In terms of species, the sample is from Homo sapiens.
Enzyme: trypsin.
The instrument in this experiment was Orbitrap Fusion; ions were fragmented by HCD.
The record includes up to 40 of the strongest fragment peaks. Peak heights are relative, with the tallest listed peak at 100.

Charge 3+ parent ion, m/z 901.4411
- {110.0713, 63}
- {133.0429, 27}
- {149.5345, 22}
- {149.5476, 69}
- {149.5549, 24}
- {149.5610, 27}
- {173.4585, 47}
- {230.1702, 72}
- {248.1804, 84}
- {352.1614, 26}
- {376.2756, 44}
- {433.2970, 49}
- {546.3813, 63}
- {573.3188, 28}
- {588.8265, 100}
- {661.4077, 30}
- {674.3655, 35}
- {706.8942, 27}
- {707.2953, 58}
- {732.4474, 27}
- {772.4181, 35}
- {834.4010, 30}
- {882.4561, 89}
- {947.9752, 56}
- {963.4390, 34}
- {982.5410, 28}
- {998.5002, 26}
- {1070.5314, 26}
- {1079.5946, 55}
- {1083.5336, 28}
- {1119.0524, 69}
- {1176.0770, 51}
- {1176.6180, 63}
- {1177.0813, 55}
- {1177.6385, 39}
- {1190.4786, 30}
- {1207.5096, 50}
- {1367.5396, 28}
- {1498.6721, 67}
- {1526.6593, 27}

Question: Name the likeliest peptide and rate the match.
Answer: [Acetyl]-ATHGQTC[Carbamidomethyl]ARPMC[Carbamidomethyl]IPPSYADLGK[TMT6plex]
Match probability: 0.99

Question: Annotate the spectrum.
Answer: imm H = 110.07, imm C(cam) = 133.04, intact tag = 230.17, b3 = 352.16, y1 = 376.28, y2 = 433.30, y3 = 546.38, y9²⁺ = 588.83, y4 = 661.41, b12²⁺ = 707.30, y5 = 732.45, y7 = 982.54, y8 = 1079.59, y17²⁺ = 1083.53, y19²⁺ = 1176.08, a13 = 1498.67, b13 = 1526.66